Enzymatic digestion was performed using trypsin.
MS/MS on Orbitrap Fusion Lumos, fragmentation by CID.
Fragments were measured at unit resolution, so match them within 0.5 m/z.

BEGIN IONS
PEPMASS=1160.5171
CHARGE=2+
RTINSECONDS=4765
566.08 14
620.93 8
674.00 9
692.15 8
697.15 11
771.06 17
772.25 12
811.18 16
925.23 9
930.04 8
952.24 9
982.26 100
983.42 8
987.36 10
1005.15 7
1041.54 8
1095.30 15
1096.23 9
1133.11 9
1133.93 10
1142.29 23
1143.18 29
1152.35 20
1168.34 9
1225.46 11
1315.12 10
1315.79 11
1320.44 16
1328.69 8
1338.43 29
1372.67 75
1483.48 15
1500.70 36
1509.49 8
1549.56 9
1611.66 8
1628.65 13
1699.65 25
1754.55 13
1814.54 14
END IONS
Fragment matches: 566.08 (y(4)), 697.15 (y(5)), 811.18 (y(6)), 925.23 (y(7)), 982.26 (y(8)), 1095.30 (y(9)), 1152.35 (y(10)), 1372.67 (y(12)), 1500.70 (y(13)), 1628.65 (y(14)), 1699.65 (y(15)), 1814.54 (y(16)), 620.93 (b(6)), 692.15 (b(7)), 1005.15 (b(10)), 1168.34 (b(11)), 1225.46 (b(12)), 1338.43 (b(13)), 1509.49 (b(15)), 1754.55 (b(17)), 1483.48 (y(13)-NH3), 1611.66 (y(14)-NH3), 1041.54 (y(19)-H2O++), 674.00 (b(7)-H2O), 930.04 (b(9)-H2O), 987.36 (b(10)-H2O), 1320.44 (b(13)-H2O), 983.42 (y(8) M+1), 1096.23 (y(9) M+1)
Proposed peptide: GYDGLDAQQGYGIGNNMYDIR (high, 99%)
PTMs: none
Formula: C99H146N28O35S
Precursor error: -1.3 ppm
Intensity explained: 78%
Bonds covered: 13 of 20
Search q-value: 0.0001
Measured neutral mass: 2319.020 Da